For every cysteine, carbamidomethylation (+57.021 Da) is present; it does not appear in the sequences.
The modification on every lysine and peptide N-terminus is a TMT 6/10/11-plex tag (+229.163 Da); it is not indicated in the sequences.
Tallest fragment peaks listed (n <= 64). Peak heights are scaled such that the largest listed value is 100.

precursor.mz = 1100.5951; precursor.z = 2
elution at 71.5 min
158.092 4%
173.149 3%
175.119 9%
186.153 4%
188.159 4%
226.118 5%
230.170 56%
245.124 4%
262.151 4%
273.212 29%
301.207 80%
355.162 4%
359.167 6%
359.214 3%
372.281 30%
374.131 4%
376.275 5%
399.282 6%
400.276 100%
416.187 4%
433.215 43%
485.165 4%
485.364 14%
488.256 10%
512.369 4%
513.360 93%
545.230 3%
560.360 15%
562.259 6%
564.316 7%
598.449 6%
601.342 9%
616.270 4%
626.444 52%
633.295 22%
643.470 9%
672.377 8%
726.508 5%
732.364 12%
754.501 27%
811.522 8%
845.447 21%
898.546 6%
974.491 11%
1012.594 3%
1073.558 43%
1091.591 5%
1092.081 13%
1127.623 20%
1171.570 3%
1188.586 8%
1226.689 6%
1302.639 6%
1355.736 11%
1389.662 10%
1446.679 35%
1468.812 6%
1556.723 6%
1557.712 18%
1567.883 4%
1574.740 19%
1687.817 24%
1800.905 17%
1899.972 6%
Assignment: AVLLQGSNDVELVAEGNSR (95%)
Mods: only the fixed ones; Mass error: +2.6 ppm; Share of listed intensity explained: 89%; Cleavages seen: 17 of 18; Neutral mass: 2199.176 Da; Order not fixed by the main ion series: G16-N17
Interpreted peaks: {"y1-NH3": 158.092, "y1": 175.119, "tag ion": 230.170, "y2-NH3": 245.124, "y2": 262.151, "a1": 273.212, "b1": 301.207, "y3-NH3": 359.167, "a2": 372.281, "internal GSND": 374.131, "b2": 400.276, "y4-NH3": 416.187, "y4": 433.215, "a3": 485.364, "b3": 513.360, "y5-NH3": 545.230, "y5": 562.259, "a4": 598.449, "y6-NH3": 616.270, "b4": 626.444, "y6": 633.295, "a5": 726.508, "y7": 732.364, "b5": 754.501, "b6": 811.522, "y8": 845.447, "y9": 974.491, "b8": 1012.594, "y10": 1073.558, "parent-H2O 2+": 1091.591, "parent-NH3 2+": 1092.081, "b9": 1127.623, "y11": 1188.586, "b10": 1226.689, "y12": 1302.639, "b11": 1355.736, "y13": 1389.662, "y14": 1446.679, "b12": 1468.812, "y15-H2O": 1556.723, "y15-NH3": 1557.712, "b13": 1567.883, "y15": 1574.740, "y16": 1687.817, "y17": 1800.905, "y18": 1899.972}

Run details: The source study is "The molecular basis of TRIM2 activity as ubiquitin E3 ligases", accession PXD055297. Organisms in this study: Homo sapiens and Mus musculus. Sample conditions: method: TMT isobaric labelling, high pH reversed-phase fractionation, nanoLC-MS/MS DDA; fraction: fraction 11. Protease used: trypsin. The fragmentation method was HCD.